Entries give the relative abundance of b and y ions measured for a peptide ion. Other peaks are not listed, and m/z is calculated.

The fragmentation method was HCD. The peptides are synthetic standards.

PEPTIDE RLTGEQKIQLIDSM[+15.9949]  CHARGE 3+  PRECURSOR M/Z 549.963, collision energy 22
698.401 1.00 (b_12++)
640.888 0.96 (b_11++)
166.053 0.56 (y_1)
253.085 0.45 (y_2)
741.917 0.45 (b_13++)
584.346 0.43 (b_10++)
368.112 0.37 (y_3)
527.804 0.24 (b_9++)
685.363 0.21 (b_6)
463.775 0.11 (b_8++)
594.280 0.09 (y_5)
481.196 0.08 (y_4)
557.304 0.06 (b_5)
407.233 0.03 (b_7++)
722.339 0.03 (y_6)
270.192 0.02 (b_2)
371.240 0.02 (b_3)
926.542 0.02 (b_8)
813.458 0.02 (b_7)
428.262 0.01 (b_4)
835.423 0.01 (y_7)

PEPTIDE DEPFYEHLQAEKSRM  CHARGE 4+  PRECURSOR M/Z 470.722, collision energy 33
150.058 1.00 (y_1)
696.340 0.94 (y_11++)
769.875 0.76 (y_12++)
545.936 0.64 (y_13+++)
245.077 0.60 (b_2)
550.287 0.60 (y_9++)
650.329 0.38 (y_5)
849.425 0.37 (y_7)
614.809 0.37 (y_10++)
721.366 0.33 (y_6)
513.586 0.25 (y_12+++)
962.509 0.24 (y_8)
521.286 0.22 (y_4)
464.563 0.21 (y_11+++)

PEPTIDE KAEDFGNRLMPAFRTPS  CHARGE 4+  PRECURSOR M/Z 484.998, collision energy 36
516.267 1.00 (b_9++)
581.787 0.95 (b_10++)
459.725 0.88 (b_8++)
607.320 0.85 (y_5)
775.410 0.38 (y_7)
678.357 0.37 (y_6)
388.208 0.35 (y_7++)
444.209 0.24 (b_4)
203.103 0.14 (y_2)
545.280 0.08 (b_14+++)
106.050 0.08 (y_1)
665.832 0.07 (b_12++)
673.854 0.06 (y_12++)
578.963 0.06 (b_15+++)
329.182 0.05 (b_3)
200.139 0.04 (b_2)
304.150 0.03 (y_3)
645.343 0.03 (y_11++)
588.321 0.03 (y_10++)
306.819 0.02 (b_8+++)
630.314 0.02 (b_11++)
591.277 0.02 (b_5)
1031.527 0.01 (b_9)
762.342 0.01 (b_7)
296.142 0.01 (b_5++)
324.653 0.01 (b_6++)

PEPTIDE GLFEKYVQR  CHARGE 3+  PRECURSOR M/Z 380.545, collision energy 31
565.309 1.00 (y_4)
693.404 0.60 (y_5)
402.246 0.40 (y_3)
303.178 0.19 (y_2)
347.206 0.19 (y_5++)
822.447 0.18 (y_6)
175.119 0.17 (y_1)
485.261 0.16 (y_7++)
171.113 0.10 (b_2)
411.727 0.06 (y_6++)
738.382 0.01 (b_6)
318.181 0.01 (b_3)

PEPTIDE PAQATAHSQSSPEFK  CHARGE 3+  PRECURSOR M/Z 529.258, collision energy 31
744.857 1.00 (y_14++)
294.181 0.72 (y_2)
169.097 0.59 (b_2)
709.339 0.56 (y_13++)
645.310 0.54 (y_12++)
297.156 0.32 (b_3)
147.113 0.32 (y_1)
909.431 0.30 (y_8)
520.277 0.28 (y_4)
523.749 0.23 (y_9++)
339.172 0.23 (b_7++)
694.341 0.19 (y_6)
646.797 0.18 (b_13++)
609.791 0.17 (y_11++)
822.399 0.11 (y_7)
607.309 0.09 (y_5)
1046.490 0.09 (y_9)
382.688 0.09 (b_8++)
559.267 0.09 (y_10++)
368.193 0.08 (b_4)
533.749 0.08 (b_11++)
446.717 0.07 (b_9++)
540.278 0.07 (b_6)
677.337 0.06 (b_7)
1066.491 0.05 (b_11)
490.233 0.05 (b_10++)
1117.527 0.05 (y_10)
1218.575 0.04 (y_11)
469.241 0.03 (b_5)
892.427 0.03 (b_9)
1289.612 0.02 (y_12)
720.331 0.02 (b_14++)
979.459 0.02 (b_10)
764.369 0.02 (b_8)
1292.587 0.02 (b_13)
260.642 0.01 (y_4++)
455.219 0.01 (y_8++)
423.224 0.01 (y_3)

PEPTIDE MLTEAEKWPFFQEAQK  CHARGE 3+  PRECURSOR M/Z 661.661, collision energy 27
869.925 1.00 (y_14++)
994.499 0.44 (y_8)
754.866 0.27 (b_12++)
754.880 0.27 (y_12++)
245.132 0.26 (b_2)
819.387 0.22 (b_13++)
819.402 0.22 (y_13++)
497.753 0.21 (y_8++)
750.378 0.18 (y_6)
926.467 0.17 (y_15++)
1180.579 0.14 (y_9)
897.446 0.09 (y_7)
989.476 0.09 (b_8)
147.113 0.09 (y_1)
603.310 0.08 (y_5)
719.362 0.07 (y_11++)
346.180 0.06 (b_3)
590.793 0.05 (y_9++)
654.840 0.04 (y_10++)
375.693 0.03 (y_6++)
346.208 0.03 (y_3)
475.251 0.03 (y_4)
803.397 0.02 (b_7)
495.242 0.02 (b_8++)
675.302 0.02 (b_6)
1308.674 0.02 (y_10)
275.171 0.02 (y_2)
546.259 0.02 (b_5)
617.302 0.01 (b_10++)
918.935 0.01 (b_15++)

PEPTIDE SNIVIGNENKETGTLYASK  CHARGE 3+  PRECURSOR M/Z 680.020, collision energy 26
812.912 1.00 (y_15++)
862.447 0.98 (y_16++)
756.370 0.62 (y_14++)
202.082 0.52 (b_2)
315.166 0.30 (b_3)
918.989 0.22 (y_17++)
414.235 0.14 (b_4)
147.113 0.07 (y_1)
840.446 0.07 (y_8)
739.398 0.06 (y_7)
305.182 0.06 (y_3)
727.860 0.05 (y_13++)
969.489 0.05 (y_9)
468.245 0.04 (y_4)
527.319 0.04 (b_5)
234.145 0.03 (y_2)

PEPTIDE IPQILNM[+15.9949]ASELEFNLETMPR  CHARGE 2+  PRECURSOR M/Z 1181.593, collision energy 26
1125.051 1.00 (y_19++)
452.287 0.98 (b_4)
272.172 0.81 (y_2)
860.429 0.59 (y_7)
1007.498 0.58 (y_8)
339.203 0.34 (b_3)
1136.541 0.27 (y_9)
504.260 0.25 (y_4)
826.449 0.24 (b_7)
565.371 0.24 (b_5)
403.212 0.23 (y_3)
1465.699 0.23 (y_12)
679.414 0.23 (b_6)
633.302 0.22 (y_5)
1249.625 0.22 (y_10)
897.486 0.21 (b_8)
1113.561 0.20 (b_10)
746.387 0.18 (y_6)

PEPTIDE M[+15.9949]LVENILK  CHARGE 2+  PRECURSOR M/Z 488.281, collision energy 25
715.435 1.00 (y_6)
616.366 0.49 (y_5)
261.127 0.32 (b_2)
360.195 0.22 (b_3)
828.519 0.17 (y_7)
147.113 0.16 (y_1)
487.324 0.09 (y_4)
260.197 0.09 (y_2)
358.221 0.04 (y_6++)
373.281 0.03 (y_3)
603.281 0.02 (b_5)
489.238 0.02 (b_4)